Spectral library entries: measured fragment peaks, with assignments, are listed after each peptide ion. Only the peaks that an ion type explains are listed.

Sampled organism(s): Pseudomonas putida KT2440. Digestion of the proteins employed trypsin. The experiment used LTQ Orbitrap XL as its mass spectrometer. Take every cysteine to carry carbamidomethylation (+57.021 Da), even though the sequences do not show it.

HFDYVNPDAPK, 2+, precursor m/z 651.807
110.071   10000 H immonium
120.081   330 F immonium
129.102   3736 y1-H2O
147.112   896 y1
226.155   669 y2-H2O
244.165   5844 y2
257.138   3645 a2
285.133   4364 b2
315.202   1534 y3
527.281   1359 y5
776.336   1294 b6
1018.489   3163 y9
1165.542   1417 y10
Match probability: 99%